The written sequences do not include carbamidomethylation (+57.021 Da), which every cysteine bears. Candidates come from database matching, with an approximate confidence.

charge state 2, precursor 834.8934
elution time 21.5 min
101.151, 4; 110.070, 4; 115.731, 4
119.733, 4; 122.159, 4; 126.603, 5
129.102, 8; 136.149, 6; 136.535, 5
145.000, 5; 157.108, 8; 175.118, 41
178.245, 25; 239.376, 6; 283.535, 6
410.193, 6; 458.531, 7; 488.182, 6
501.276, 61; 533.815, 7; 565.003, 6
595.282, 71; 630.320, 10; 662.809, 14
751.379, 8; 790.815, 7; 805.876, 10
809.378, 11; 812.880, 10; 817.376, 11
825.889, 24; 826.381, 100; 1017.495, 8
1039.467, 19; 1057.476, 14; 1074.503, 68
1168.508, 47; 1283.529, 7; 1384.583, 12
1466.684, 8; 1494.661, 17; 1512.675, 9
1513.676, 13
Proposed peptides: {"RKTDETEVDYQER": 0.99}
Modified residues: none
Theoretical neutral mass: 1667.7751 Da
From protein: Por secretion system protein porV (porV, A0A0S3UL76)
Stretches of unproven order: T6-E7, V8-D9, Y10-E12
Assigned peaks: y1-H2O = 157.108; y1 = 175.118; b4 = 501.276; y4 = 595.282; b5 = 630.320; y6 = 809.378; prec-H2O++ = 825.889; prec-NH3++ = 826.381; y8 = 1039.467; b9-NH3 = 1057.476; b9 = 1074.503; y9 = 1168.508; y10 = 1283.529; y11 = 1384.583; b12 = 1494.661; y12 = 1512.675; y12 13C = 1513.676

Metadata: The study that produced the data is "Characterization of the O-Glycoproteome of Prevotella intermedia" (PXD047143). The sample was sourced from Prevotella intermedia ATCC 25611 = DSM 20706. Experimental condition: strain: ATCC 25611. Peptides were produced with trypsin as the protease. Acquisition instrument: Orbitrap Fusion Lumos.